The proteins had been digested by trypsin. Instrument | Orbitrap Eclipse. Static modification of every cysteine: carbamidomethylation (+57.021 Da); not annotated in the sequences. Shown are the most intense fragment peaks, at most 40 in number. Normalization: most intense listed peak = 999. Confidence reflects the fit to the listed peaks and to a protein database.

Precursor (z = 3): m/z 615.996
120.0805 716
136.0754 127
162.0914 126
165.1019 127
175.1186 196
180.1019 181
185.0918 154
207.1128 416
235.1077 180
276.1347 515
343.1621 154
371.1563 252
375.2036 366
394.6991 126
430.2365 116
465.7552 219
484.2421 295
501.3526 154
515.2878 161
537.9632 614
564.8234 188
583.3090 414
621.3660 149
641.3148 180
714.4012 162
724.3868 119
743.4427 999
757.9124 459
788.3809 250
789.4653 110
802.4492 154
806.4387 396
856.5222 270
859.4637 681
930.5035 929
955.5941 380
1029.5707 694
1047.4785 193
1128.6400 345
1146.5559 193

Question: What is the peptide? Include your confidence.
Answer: FSPSGEIVVAGGEDKVVR - 99%

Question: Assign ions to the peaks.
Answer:
Imm-F 120.08
y1 175.12
int(SP) 185.09
a2 207.11
b2 235.11
int(PSGE) 371.16
y8^2 430.24
y9^2 465.76
int(PSGEI) 484.24
y4 501.35
y10^2 515.29
y16^3 537.96
y11^2 564.82
int(PSGEIV) 583.31
y12^2 621.37
y14^2 714.40
y15^2 757.91
y7 802.45
y16^2 806.44
y8 859.46
y9 930.50
y10 1029.57
y11 1128.64